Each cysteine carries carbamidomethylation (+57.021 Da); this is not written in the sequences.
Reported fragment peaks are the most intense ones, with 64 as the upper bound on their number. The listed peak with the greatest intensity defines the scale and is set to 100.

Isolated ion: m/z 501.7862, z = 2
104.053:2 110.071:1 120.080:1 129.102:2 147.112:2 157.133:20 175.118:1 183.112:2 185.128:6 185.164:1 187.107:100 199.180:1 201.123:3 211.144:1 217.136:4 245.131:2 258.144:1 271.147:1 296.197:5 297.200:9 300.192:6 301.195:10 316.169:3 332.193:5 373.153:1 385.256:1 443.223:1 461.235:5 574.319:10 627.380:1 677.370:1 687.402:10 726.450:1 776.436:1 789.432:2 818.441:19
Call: AIMLLEGQK
Confidence: 99%
Other candidates: nothing close
Modified residues: none
Molecular formula: C44H79N11O13S
Theoretical neutral mass: 1001.5580 Da
Error: -0.1 ppm
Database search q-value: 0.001
Species: Homo sapiens
Measured neutral mass: 1001.558 Da
Assigned peaks: 104.053 imm(M), 129.102 y1-H2O, 147.112 y1, 157.133 a2, 185.128 b2, 258.144 y2-NH3, 316.169 b3, 332.193 y3, 443.223 y4-H2O, 461.235 y4, 574.319 y5, 687.402 y6, 818.441 y7

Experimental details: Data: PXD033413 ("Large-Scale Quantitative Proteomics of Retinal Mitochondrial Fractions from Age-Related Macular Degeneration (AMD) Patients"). Derived from Homo sapiens. The peptides result from digestion with trypsin. For these measurements the instrument was Orbitrap Fusion Lumos.